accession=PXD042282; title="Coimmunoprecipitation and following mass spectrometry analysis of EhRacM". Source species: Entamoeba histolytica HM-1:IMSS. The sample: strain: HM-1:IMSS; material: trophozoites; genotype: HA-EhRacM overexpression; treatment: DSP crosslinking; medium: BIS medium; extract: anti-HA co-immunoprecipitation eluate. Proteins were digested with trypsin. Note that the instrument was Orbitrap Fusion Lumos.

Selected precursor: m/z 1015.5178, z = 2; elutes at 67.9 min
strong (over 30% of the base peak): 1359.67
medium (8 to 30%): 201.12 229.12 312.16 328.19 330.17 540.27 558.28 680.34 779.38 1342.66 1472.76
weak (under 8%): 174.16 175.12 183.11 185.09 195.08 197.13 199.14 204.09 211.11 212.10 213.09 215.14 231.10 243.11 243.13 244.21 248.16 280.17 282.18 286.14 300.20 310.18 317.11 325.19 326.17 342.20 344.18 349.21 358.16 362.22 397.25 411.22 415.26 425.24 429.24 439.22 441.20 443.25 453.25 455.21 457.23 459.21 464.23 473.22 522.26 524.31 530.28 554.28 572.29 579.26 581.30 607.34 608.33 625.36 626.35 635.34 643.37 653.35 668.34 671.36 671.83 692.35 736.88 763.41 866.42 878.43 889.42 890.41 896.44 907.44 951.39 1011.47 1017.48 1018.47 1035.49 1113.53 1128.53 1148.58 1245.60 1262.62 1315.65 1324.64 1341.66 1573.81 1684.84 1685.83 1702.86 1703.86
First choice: EVVETLPNIQQSIDDTTK
Certainty: 0.99
Formula: C86H144N22O34
Theoretical neutral mass: 2029.0215 Da
Mass error: -0.2 ppm
Matched intensity: 79%
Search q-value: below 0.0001
Residues the ladder does not order: E1-V2, T17-K18
Ions assigned: internal TL-H2O (197.13) | internal VV (199.14) | a(2) (201.12) | b(2)-H2O (211.11) | internal PN (212.10) | internal ET-H2O (213.09) | internal TL (215.14) | b(2) (229.12) | internal ET (231.10) | y(2) (248.16) | b(3)-H2O (310.18) | internal VET-H2O (312.16) | internal LPN (325.19) | internal ETL-H2O (326.17) | b(3) (328.19) | internal VET (330.17) | internal ETL (344.18) | y(3) (349.21) | a(4) (429.24) | b(4)-H2O (439.22) | internal VETL (443.25) | internal PNIQ (453.25) | b(4) (457.23) | y(4) (464.23) | a(5) (530.28) | b(5)-H2O (540.27) | b(5) (558.28) | y(5) (579.26) | internal PNIQQ (581.30) | a(6) (643.37) | b(6)-H2O (653.35) | internal PNIQQS (668.34) | b(6) (671.36) | y(12)-NH3++ (671.83) | y(12)++ (680.34) | y(6) (692.35) | y(13)++ (736.88) | y(7) (779.38) | y(8)-H2O (889.42) | y(8)-NH3 (890.41) | y(8) (907.44) | y(9)-H2O (1017.48) | y(9)-NH3 (1018.47) | y(9) (1035.49) | y(10) (1148.58) | y(11)-NH3 (1245.60) | y(11) (1262.62) | y(12)-H2O (1341.66) | y(12)-NH3 (1342.66) | y(12) (1359.67) | y(13) (1472.76) | y(14) (1573.81) | y(15)-H2O (1684.84) | y(15)-NH3 (1685.83) | y(15) (1702.86) | y(15) iso1 (1703.86)